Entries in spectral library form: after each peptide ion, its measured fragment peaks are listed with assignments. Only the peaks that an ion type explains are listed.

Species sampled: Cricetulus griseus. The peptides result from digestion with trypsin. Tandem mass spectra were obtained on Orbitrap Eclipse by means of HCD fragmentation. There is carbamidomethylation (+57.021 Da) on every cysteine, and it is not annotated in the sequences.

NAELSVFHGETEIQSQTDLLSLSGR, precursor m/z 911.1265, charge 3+
242.150, 0.24 = internal-IQ
315.130, 0.64 = b3
319.173, 0.36 = y3
428.217, 0.21 = b4
519.288, 0.77 = y5
632.377, 0.54 = y6
745.460, 0.45 = y7
860.482, 0.70 = y8
961.527, 0.97 = y9
1084.506, 0.20 = b10
1089.590, 0.30 = y10
1159.605, 0.22 = y11-NH3
1176.621, 1.00 = y11
1287.649, 0.20 = y12-NH3
1304.673, 0.38 = y12
1314.589, 0.76 = b12
1427.672, 0.48 = b13
1555.734, 0.28 = b14
Conf.: probable, 90%

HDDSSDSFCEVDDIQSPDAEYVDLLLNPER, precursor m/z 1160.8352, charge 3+
401.214, 0.95 = y3
413.167, 0.31 = internal-PDAE
515.256, 0.91 = y4
628.344, 0.76 = y5
657.211, 0.24 = b6
741.424, 0.46 = y6
822.415, 0.18 = y14++
822.920, 0.25 = y14++ isotope
854.507, 0.25 = y7
873.306, 0.17 = b8-H2O
891.301, 0.42 = b8
969.532, 0.70 = y8
1051.342, 0.24 = b9
1068.608, 0.46 = y9
1180.391, 0.49 = b10
1231.665, 0.50 = y10
1279.452, 0.50 = b11
1360.708, 0.22 = y11
1394.483, 0.24 = b12
1509.507, 0.52 = b13
1510.505, 0.71 = b13 isotope
1622.593, 0.47 = b14
1643.834, 1.00 = y14
1730.858, 0.48 = y15
1820.680, 0.22 = b16-NH3
1837.689, 0.35 = b16
1838.691, 0.48 = b16 isotope
Conf.: confident, 99%

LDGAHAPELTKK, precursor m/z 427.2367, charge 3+
147.112, 0.68 = y1
201.123, 0.23 = a2
229.118, 0.20 = b2
266.123, 0.21 = internal-GAH
462.270, 0.25 = y8++
526.296, 0.48 = y10++
574.807, 0.18 = y11-H2O++
583.810, 1.00 = y11++
715.436, 0.48 = y6
786.467, 0.31 = y7
Conf.: confident, 99%